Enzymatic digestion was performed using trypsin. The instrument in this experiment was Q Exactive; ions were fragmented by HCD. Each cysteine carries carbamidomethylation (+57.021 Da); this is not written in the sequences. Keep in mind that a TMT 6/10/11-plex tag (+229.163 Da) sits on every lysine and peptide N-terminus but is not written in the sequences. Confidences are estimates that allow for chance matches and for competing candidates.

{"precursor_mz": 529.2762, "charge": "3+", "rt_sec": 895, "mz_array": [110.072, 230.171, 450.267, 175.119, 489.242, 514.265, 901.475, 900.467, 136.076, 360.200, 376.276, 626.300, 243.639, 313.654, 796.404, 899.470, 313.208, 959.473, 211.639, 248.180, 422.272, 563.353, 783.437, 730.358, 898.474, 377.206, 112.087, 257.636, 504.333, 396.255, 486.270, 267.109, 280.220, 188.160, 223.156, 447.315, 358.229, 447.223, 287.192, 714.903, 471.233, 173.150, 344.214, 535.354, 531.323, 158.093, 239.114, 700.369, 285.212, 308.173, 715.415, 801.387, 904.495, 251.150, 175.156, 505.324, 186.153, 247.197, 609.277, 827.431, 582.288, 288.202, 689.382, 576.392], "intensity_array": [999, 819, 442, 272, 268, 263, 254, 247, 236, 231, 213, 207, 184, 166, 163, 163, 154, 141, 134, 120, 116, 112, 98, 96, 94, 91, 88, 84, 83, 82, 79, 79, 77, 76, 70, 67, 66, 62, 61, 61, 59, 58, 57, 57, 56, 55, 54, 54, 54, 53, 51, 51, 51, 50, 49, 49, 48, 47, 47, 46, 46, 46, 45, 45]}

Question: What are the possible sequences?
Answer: M(ox)HLYGLHEGQR - very strong

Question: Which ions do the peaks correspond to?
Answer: 110.072 [H immonium], 112.087 [R-NH3 immonium], 136.076 [Y immonium], 158.093 [y1-NH3], 175.119 [y1], 230.171 [tag ion], 257.636 [b2^2+], 308.173 [GLH internal], 313.654 [y5^2+], 360.200 [y3], 377.206 [b1], 450.267 [b2-CH4SO], 471.233 [y4-H2O], 486.270 [a2], 489.242 [y4], 514.265 [b2], 563.353 [b3-CH4SO], 609.277 [y5-NH3], 626.300 [y5], 783.437 [b5-CH4SO], 796.404 [y7], 959.473 [y8]

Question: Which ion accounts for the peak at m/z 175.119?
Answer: m/z 175.119 = y1; the last residue (R), charge 1+.

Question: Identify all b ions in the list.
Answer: b1 and b2.

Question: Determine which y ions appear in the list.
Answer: y1, y3, y4, y5, y7 and y8.